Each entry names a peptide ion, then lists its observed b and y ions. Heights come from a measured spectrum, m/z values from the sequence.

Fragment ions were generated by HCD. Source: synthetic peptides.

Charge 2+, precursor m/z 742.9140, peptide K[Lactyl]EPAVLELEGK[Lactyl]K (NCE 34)
(1155.662 100%) [y10]
(888.504 42%) [y7]
(330.166 40%) [b2]
(987.572 30%) [y8]
(775.420 27%) [y6]
(646.377 23%) [y5]
(578.335 20%) [y10(2+)]
(404.250 19%) [y3]
(1058.609 18%) [y9]
(533.293 14%) [y4]
(147.113 7%) [y1]
(347.229 5%) [y2]
(427.219 5%) [b3]
(498.256 4%) [b4]
(1284.705 3%) [y11]
(597.324 2%) [b5]
(839.451 1%) [b7]
(710.408 1%) [b6]

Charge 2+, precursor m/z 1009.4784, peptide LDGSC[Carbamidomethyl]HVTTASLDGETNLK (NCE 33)
(1249.627 100%) [y12]
(769.330 69%) [b7]
(670.261 54%) [b6]
(661.352 53%) [y6]
(1348.695 49%) [y13]
(147.113 46%) [y1]
(475.287 42%) [y4]
(976.495 36%) [y9]
(870.377 30%) [b8]
(776.378 29%) [y7]
(1047.532 29%) [y10]
(895.423 28%) [y17(2+)]
(260.197 27%) [y2]
(374.240 27%) [y3]
(1485.754 25%) [y14]
(1148.579 24%) [y11]
(1129.494 21%) [b11]
(1357.605 21%) [b13]
(1042.462 19%) [b10]
(1543.669 18%) [b15]
(679.306 17%) [b13(2+)]
(286.140 12%) [b3]
(743.381 12%) [y14(2+)]
(229.118 11%) [b2]

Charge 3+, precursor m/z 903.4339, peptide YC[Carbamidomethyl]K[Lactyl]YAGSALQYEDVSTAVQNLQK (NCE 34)
(1331.680 100%) [y12]
(903.965 98%) [y16(2+)]
(988.542 57%) [y9]
(147.113 44%) [y1]
(729.425 31%) [y6]
(502.298 30%) [y4]
(630.357 27%) [y5]
(901.510 25%) [y8]
(800.462 21%) [y7]
(1202.638 16%) [y11]
(275.171 13%) [y2]
(815.339 12%) [b6]
(1494.743 11%) [y13]

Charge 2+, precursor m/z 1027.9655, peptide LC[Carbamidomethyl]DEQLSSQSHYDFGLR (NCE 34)
(492.293 100%) [y4]
(1296.597 100%) [y11]
(994.474 52%) [y8]
(1409.681 51%) [y12]
(1209.565 46%) [y10]
(274.122 34%) [b2]
(770.383 33%) [y6]
(175.119 29%) [y1]
(389.149 27%) [b3]
(907.442 25%) [y7]
(607.320 24%) [y5]
(518.192 19%) [b4]
(646.250 19%) [b5]
(345.224 18%) [y3]
(1122.533 16%) [y9]
(1537.739 13%) [y13]
(1781.809 8%) [y15]
(1563.638 6%) [b13]
(288.203 6%) [y2]
(1666.782 5%) [y14]
(705.344 4%) [y12(2+)]
(759.334 4%) [b6]

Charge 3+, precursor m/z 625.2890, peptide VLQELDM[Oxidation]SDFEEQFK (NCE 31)
(213.160 100%) [b2]
(147.113 94%) [y1]
(827.393 78%) [y6]
(680.325 77%) [y5]
(294.181 65%) [y2]
(583.345 59%) [b5]
(551.282 50%) [y4]
(1029.452 48%) [y8]
(422.240 44%) [y3]
(515.230 37%) [y8(2+)]
(341.218 36%) [b3]
(942.420 23%) [y7]
(698.372 22%) [b6]
(932.439 9%) [b8]
(1176.488 8%) [y9]
(646.261 8%) [y10(2+)]
(767.324 6%) [y12(2+)]
(1194.535 4%) [b10]
(845.407 4%) [b7]

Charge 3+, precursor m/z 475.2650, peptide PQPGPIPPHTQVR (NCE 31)
(834.458 100%) [y7]
(417.733 80%) [y7(2+)]
(226.119 63%) [b2]
(737.405 41%) [y6]
(175.119 35%) [y1]
(599.838 21%) [y11(2+)]
(503.294 15%) [y4]
(380.193 14%) [b4]
(369.206 12%) [y6(2+)]
(590.330 9%) [b6]
(551.312 6%) [y10(2+)]
(320.680 6%) [y5(2+)]
(402.246 4%) [y3]
(522.801 3%) [y9(2+)]
(1101.616 3%) [y10]
(477.246 2%) [b5]
(947.542 2%) [y8]
(323.171 1%) [b3]
(1044.595 1%) [y9]
(252.150 1%) [y4(2+)]
(625.338 1%) [b12(2+)]

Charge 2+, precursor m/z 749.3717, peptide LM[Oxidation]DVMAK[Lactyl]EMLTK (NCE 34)
(892.481 100%) [y7]
(821.444 68%) [y6]
(492.285 53%) [y4]
(147.113 52%) [y1]
(248.160 52%) [y2]
(621.328 47%) [y5]
(361.245 35%) [y3]
(1023.521 31%) [y8]
(1237.617 28%) [y10]
(261.127 23%) [b2]
(376.154 22%) [b3]
(475.222 16%) [b4]
(1122.590 14%) [y9]
(606.263 10%) [b5]
(1006.458 10%) [b8]
(1384.652 9%) [y11]

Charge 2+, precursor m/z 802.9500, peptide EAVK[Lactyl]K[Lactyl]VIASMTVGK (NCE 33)
(905.512 100%) [y9]
(806.444 99%) [y8]
(1105.629 63%) [y10]
(204.134 55%) [y2]
(693.360 55%) [y7]
(622.323 49%) [y6]
(201.087 49%) [b2]
(147.113 42%) [y1]
(404.250 36%) [y4]
(1305.745 24%) [y11]
(700.388 24%) [b5]
(535.291 23%) [y5]
(653.376 20%) [y11(2+)]
(303.203 19%) [y3]
(500.271 16%) [b4]
(300.155 15%) [b3]
(701.387 11%) [b12(2+)]

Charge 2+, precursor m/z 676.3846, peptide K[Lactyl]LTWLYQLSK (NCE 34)
(1038.562 100%) [y8]
(415.255 54%) [b3]
(314.207 54%) [b2]
(147.113 51%) [y1]
(751.435 46%) [y6]
(937.514 38%) [y7]
(638.351 36%) [y5]
(234.145 31%) [y2]
(1151.646 23%) [y9]
(347.229 21%) [y3]
(475.287 19%) [y4]

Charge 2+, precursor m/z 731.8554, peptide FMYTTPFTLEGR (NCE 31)
(819.436 100%) [y7]
(279.116 56%) [b2]
(1021.531 49%) [y9]
(1184.595 42%) [y10]
(920.484 37%) [y8]
(175.119 23%) [y1]
(232.140 16%) [y2]
(575.315 14%) [y5]
(410.222 12%) [y7(2+)]
(442.180 8%) [b3]
(722.383 8%) [y6]
(460.745 7%) [y8(2+)]
(474.267 5%) [y4]
(1315.635 2%) [y11]
(644.275 2%) [b5]
(543.227 1%) [b4]
(511.269 1%) [y9(2+)]
(658.321 1%) [y11(2+)]